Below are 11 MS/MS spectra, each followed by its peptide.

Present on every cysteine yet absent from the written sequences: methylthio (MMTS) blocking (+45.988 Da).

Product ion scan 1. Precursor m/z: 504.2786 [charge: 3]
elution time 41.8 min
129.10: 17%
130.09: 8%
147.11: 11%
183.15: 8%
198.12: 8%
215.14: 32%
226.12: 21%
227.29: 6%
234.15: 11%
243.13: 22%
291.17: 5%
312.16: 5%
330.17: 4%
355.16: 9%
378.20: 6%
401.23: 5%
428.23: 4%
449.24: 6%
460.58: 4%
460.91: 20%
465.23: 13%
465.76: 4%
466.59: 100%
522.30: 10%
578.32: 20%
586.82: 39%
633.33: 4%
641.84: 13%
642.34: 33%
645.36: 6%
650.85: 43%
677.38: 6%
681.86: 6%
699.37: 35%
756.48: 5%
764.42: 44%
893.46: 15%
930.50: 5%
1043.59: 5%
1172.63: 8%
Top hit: LPQEIERPVTNSK, near certain
Monoisotopic mass: 1509.8151 Da | Precursor error: -0.8 ppm | Share of listed intensity explained: 60%
What each peak is:
m/z 147.11: y1
m/z 234.15: y2
m/z 449.24: y4
m/z 645.36: y6
m/z 401.23: y7++
m/z 930.50: y8
m/z 465.76: y8++
m/z 1043.59: y9
m/z 522.30: y9++
m/z 1172.63: y10
m/z 586.82: y10++
m/z 650.85: y11++
m/z 699.37: y12++
m/z 466.59: y12+++
m/z 129.10: y1-H2O
m/z 130.09: y1-NH3
m/z 641.84: y11-H2O++
m/z 642.34: y11-NH3++
m/z 183.15: a2
m/z 355.16: internal PQE

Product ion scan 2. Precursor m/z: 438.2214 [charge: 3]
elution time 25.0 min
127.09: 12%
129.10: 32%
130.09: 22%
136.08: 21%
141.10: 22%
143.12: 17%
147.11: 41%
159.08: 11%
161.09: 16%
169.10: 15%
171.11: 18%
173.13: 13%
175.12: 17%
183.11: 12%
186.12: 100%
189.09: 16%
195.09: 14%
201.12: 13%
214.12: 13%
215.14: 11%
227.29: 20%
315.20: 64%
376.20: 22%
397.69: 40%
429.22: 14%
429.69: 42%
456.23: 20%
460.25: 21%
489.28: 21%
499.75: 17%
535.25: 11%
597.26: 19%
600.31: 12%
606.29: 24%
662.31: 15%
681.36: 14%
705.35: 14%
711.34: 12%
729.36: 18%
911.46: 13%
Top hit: NVTSGESSHVPAK, very likely
Monoisotopic mass: 1311.6419 Da | Precursor error: +0.4 ppm | Share of listed intensity explained: 39%
What each peak is:
m/z 147.11: y1
m/z 315.20: y3
m/z 911.46: y9
m/z 456.23: y9++
m/z 499.75: y10++
m/z 214.12: b2
m/z 129.10: y1-H2O
m/z 130.09: y1-NH3
m/z 201.12: y2-NH3
m/z 186.12: a2

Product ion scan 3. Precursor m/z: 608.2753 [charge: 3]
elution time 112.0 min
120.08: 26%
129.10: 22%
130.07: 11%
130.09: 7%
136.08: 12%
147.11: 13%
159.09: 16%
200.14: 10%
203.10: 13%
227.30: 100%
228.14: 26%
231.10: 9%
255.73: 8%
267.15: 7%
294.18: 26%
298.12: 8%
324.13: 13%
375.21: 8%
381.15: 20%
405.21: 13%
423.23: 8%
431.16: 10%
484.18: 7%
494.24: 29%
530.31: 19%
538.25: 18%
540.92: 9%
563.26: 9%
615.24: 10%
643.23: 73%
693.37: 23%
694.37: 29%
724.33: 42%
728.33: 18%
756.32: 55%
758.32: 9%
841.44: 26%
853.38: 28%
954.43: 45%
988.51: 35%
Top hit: DAHGICILTEWDEFK, near certain
Monoisotopic mass: 1821.8066 Da | Precursor error: -1.4 ppm | Share of listed intensity explained: 59% | Source protein: UDP-glucose 6-dehydrogenase 3 (UGD3, Q9LF33)
What each peak is:
m/z 147.11: y1
m/z 294.18: y2
m/z 423.23: y3
m/z 538.25: y4
m/z 724.33: y5
m/z 853.38: y6
m/z 954.43: y7
m/z 324.13: b3
m/z 381.15: b4
m/z 494.24: b5
m/z 643.23: b6
m/z 756.32: b7
m/z 129.10: y1-H2O
m/z 130.09: y1-NH3
m/z 405.21: y3-H2O
m/z 615.24: a6
m/z 728.33: a7
m/z 203.10: internal TE-CO
m/z 231.10: internal TE
m/z 431.16: internal EWD
m/z 120.08: F immonium
m/z 159.09: W immonium

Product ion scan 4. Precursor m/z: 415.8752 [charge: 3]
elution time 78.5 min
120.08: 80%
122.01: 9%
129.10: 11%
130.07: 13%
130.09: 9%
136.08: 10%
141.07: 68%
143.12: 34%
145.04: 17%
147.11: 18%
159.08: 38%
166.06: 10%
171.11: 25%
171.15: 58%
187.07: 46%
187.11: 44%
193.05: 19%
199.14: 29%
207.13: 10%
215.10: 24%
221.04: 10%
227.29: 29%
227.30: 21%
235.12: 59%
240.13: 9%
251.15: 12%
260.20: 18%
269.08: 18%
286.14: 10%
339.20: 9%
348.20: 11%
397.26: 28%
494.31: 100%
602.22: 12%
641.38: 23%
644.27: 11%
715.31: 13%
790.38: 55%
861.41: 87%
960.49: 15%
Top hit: ADVVACFPHLK, near certain
Monoisotopic mass: 1244.6046 Da | Precursor error: -0.7 ppm | Share of listed intensity explained: 78% | Source protein: Uncharacterized protein At2g23090 (At2g23090, O64818)
What each peak is:
m/z 147.11: y1
m/z 260.20: y2
m/z 397.26: y3
m/z 494.31: y4
m/z 641.38: y5
m/z 790.38: y6
m/z 861.41: y7
m/z 960.49: y8
m/z 187.07: b2
m/z 286.14: b3
m/z 129.10: y1-H2O
m/z 130.09: y1-NH3
m/z 159.08: a2
m/z 143.12: internal VA-CO
m/z 171.11: internal VA
m/z 171.15: internal VV-CO
m/z 187.11: internal DV-CO
m/z 193.05: internal AC-CO
m/z 199.14: internal VV
m/z 207.13: internal PH-CO
m/z 215.10: internal DV
m/z 221.04: internal AC
m/z 235.12: internal PH
m/z 251.15: internal HL
m/z 348.20: internal PHL
m/z 120.08: F immonium

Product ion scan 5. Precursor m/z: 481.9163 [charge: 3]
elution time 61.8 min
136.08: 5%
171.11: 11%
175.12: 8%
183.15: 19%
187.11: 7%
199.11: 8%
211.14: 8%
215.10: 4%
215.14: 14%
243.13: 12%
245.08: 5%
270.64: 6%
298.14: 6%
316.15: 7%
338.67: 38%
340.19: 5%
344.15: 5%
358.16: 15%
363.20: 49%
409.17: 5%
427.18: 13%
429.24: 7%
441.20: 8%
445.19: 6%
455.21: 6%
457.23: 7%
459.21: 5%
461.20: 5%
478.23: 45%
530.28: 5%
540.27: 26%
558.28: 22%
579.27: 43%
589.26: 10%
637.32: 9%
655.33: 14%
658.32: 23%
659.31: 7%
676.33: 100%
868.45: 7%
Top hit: IEDVTPIPTDSTR, near certain
Monoisotopic mass: 1442.7253 Da | Precursor error: +1.2 ppm | Share of listed intensity explained: 89%
What each peak is:
m/z 175.12: y1
m/z 363.20: y3
m/z 478.23: y4
m/z 579.27: y5
m/z 676.33: y6
m/z 338.67: y6++
m/z 243.13: b2
m/z 358.16: b3
m/z 457.23: b4
m/z 558.28: b5
m/z 655.33: b6
m/z 461.20: y4-NH3
m/z 658.32: y6-H2O
m/z 868.45: y8-H2O
m/z 540.27: b5-H2O
m/z 637.32: b6-H2O
m/z 215.14: a2
m/z 429.24: a4
m/z 530.28: a5
m/z 171.11: internal TP-CO
m/z 183.15: internal PI-CO
m/z 187.11: internal DV-CO
m/z 199.11: internal TP
m/z 211.14: internal PI
m/z 215.10: internal DV
m/z 245.08: internal ED
m/z 298.14: internal DVT-H2O
m/z 316.15: internal DVT
m/z 344.15: internal EDV
m/z 445.19: internal EDVT

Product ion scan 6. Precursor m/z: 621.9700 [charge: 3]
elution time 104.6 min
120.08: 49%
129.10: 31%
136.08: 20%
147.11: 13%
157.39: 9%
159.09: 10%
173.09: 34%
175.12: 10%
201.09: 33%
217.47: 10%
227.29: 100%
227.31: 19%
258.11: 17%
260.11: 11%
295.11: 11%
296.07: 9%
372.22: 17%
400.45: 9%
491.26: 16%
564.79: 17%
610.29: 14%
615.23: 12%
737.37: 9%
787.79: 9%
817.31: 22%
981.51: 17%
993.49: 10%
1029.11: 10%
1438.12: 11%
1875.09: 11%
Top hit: AEGAMYLFPCLHLPQK, very likely
Monoisotopic mass: 1862.8882 Da | Precursor error: +0.0 ppm | Share of listed intensity explained: 53%
What each peak is:
m/z 147.11: y1
m/z 372.22: y3
m/z 981.51: y8
m/z 491.26: y8++
m/z 564.79: y9++
m/z 201.09: b2
m/z 258.11: b3
m/z 129.10: y1-H2O
m/z 173.09: a2
m/z 260.11: internal GAM
m/z 295.11: internal MY
m/z 610.29: internal PCLHL
m/z 120.08: F immonium
m/z 136.08: Y immonium

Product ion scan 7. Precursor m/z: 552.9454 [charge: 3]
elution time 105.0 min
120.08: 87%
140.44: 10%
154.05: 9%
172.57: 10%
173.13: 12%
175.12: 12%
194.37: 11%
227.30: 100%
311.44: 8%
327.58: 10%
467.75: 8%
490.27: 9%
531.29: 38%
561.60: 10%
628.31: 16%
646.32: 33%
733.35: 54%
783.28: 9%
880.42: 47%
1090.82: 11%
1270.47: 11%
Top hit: LGTFASSIFSDLQDR, very likely
Monoisotopic mass: 1655.8155 Da | Precursor error: -0.7 ppm | Share of listed intensity explained: 57%
What each peak is:
m/z 175.12: y1
m/z 531.29: y4
m/z 646.32: y5
m/z 733.35: y6
m/z 880.42: y7
m/z 490.27: b5
m/z 628.31: y5-H2O
m/z 120.08: F immonium

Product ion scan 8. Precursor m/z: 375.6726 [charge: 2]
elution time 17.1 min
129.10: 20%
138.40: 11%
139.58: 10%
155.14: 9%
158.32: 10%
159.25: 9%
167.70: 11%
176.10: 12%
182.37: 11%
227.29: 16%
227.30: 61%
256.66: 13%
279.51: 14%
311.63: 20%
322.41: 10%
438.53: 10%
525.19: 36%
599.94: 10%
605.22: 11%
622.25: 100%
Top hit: KPGGSCR, very likely
Monoisotopic mass: 749.3313 Da | Precursor error: -0.8 ppm | Share of listed intensity explained: 41%
What each peak is:
m/z 525.19: y5
m/z 622.25: y6
m/z 311.63: y6++
m/z 605.22: y6-NH3

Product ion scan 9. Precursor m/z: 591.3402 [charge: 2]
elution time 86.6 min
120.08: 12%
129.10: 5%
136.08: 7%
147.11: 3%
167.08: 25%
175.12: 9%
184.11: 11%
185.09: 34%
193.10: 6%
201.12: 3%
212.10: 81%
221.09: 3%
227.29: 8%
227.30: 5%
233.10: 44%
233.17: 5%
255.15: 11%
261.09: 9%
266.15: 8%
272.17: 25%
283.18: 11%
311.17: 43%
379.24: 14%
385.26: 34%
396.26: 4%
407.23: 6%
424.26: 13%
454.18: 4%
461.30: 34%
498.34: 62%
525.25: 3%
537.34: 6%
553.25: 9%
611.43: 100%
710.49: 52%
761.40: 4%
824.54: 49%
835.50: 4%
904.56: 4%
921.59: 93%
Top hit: EMPNVLILPR, near certain
Monoisotopic mass: 1180.6638 Da | Precursor error: +1.7 ppm | Share of listed intensity explained: 80%
What each peak is:
m/z 175.12: y1
m/z 272.17: y2
m/z 385.26: y3
m/z 498.34: y4
m/z 611.43: y5
m/z 710.49: y6
m/z 824.54: y7
m/z 921.59: y8
m/z 461.30: y8++
m/z 261.09: b2
m/z 255.15: y2-NH3
m/z 904.56: y8-NH3
m/z 454.18: b4-H2O
m/z 553.25: b5-H2O
m/z 233.10: a2
m/z 184.11: internal PN-CO
m/z 212.10: internal PN
m/z 311.17: internal PNV
m/z 424.26: internal PNVL
m/z 537.34: internal PNVLI

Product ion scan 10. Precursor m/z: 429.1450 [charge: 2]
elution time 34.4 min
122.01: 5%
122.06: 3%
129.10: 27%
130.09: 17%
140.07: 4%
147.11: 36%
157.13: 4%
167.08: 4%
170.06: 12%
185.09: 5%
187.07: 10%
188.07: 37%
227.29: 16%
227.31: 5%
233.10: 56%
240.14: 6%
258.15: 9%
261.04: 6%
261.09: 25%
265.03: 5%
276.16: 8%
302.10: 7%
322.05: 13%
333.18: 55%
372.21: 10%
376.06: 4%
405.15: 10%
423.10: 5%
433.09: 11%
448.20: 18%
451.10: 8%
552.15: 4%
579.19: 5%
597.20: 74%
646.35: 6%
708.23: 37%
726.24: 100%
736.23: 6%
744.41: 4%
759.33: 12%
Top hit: MECDGEK, near certain
Monoisotopic mass: 856.2765 Da | Precursor error: -1.2 ppm | Share of listed intensity explained: 74%
What each peak is:
m/z 147.11: y1
m/z 276.16: y2
m/z 333.18: y3
m/z 448.20: y4
m/z 597.20: y5
m/z 726.24: y6
m/z 261.09: b2
m/z 129.10: y1-H2O
m/z 130.09: y1-NH3
m/z 258.15: y2-H2O
m/z 579.19: y5-H2O
m/z 708.23: y6-H2O
m/z 233.10: a2
m/z 187.07: internal GE
m/z 265.03: internal CD
m/z 302.10: internal DGE
m/z 322.05: internal CDG
m/z 451.10: internal ECDG

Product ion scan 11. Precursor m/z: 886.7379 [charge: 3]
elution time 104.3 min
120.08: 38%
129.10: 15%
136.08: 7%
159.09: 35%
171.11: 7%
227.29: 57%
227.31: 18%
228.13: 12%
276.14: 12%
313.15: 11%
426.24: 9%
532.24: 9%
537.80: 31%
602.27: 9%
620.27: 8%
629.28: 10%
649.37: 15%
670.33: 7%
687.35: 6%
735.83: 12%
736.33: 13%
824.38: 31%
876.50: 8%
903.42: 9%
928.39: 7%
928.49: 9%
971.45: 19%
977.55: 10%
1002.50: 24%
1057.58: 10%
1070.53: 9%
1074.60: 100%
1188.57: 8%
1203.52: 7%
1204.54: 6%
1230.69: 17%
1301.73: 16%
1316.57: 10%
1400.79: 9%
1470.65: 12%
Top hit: ADGKPFTGEVWPGPCVFPDYTNSK, very likely
Monoisotopic mass: 2657.1930 Da | Precursor error: -0.4 ppm | Share of listed intensity explained: 39%
What each peak is:
m/z 824.38: y7
m/z 971.45: y8
m/z 1070.53: y9
m/z 1316.57: y11
m/z 1470.65: y13
m/z 735.83: y13++
m/z 903.42: b9
m/z 1002.50: b10
m/z 1188.57: b11
m/z 129.10: y1-H2O
m/z 1204.54: b22-NH3++
m/z 532.24: internal PFTGE
m/z 120.08: F immonium
m/z 136.08: Y immonium
m/z 159.09: W immonium
m/z 736.33: y13++ isotope

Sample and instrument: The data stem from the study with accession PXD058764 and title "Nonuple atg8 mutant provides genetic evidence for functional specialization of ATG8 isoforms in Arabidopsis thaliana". This one is from Arabidopsis thaliana. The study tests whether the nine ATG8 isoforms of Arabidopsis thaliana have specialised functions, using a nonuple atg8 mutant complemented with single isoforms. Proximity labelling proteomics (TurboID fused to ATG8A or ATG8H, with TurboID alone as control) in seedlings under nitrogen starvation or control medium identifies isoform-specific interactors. The sample: strain: Col-0; material: seedlings, 7-day-old; extract: streptavidin pull-down of biotinylated proteins, on-bead trypsin digest. Peptides were generated by digestion with trypsin. MS2 spectra: HCD, acquired on Orbitrap Exploris 480.